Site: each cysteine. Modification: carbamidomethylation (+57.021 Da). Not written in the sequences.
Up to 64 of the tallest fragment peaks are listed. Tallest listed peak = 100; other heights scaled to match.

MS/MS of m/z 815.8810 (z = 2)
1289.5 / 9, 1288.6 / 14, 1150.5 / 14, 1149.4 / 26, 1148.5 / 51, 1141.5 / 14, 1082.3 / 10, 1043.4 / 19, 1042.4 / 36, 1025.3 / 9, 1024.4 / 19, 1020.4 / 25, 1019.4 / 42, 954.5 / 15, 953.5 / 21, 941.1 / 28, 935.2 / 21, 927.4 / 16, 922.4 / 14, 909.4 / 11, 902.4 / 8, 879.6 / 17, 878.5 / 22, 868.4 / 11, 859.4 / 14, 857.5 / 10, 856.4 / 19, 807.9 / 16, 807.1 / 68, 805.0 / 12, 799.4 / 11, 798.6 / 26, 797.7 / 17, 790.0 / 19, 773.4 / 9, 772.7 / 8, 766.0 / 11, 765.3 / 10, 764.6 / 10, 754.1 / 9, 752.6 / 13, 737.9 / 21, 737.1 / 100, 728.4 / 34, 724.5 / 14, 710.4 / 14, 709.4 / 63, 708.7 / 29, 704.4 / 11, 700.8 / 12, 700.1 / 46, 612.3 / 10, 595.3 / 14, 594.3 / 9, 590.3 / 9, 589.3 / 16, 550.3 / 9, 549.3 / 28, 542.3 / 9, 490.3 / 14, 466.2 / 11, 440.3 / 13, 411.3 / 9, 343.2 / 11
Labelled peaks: 411.3 is y3 +TYK, 542.3 is y4 +M, 728.4 is y5 +W, 856.4 is y6 +Q, 1019.4 is y7 +Y, 1148.5 is y8 +E, 737.1 is y11(2+) +PNL, 765.3 is y12(2+) +G, 612.3 is b6, 466.2 is b5-17, 594.3 is b6-18, 595.3 is b6-17, 807.1 is parent-18(2+), 857.5 is y6 isotope, 1020.4 is y7 isotope, 1149.4 is y8 isotope
Candidate: TGPNLEYQWMTYK
ID confidence: confident
Theoretical neutral mass: 1629.7497 Da
Precursor mass error: -1.4 ppm
Explained intensity: 35%
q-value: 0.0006
Source protein: Long-chain-fatty-acid--CoA ligase (A0A8W8LNN9)
Location: 98-110
Protein's organism: Magallana gigas
Order not fixed by the main ion series: P3-L5, T11-K13

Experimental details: Sampled organism(s): Magallana gigas. Recorded for this sample: material: gill mitochondria; extract: phosphoprotein-enriched mitochondrial proteins. Digested with trypsin. Spectra were acquired by CID fragmentation. Fragment m/z values are accurate only to about 0.5.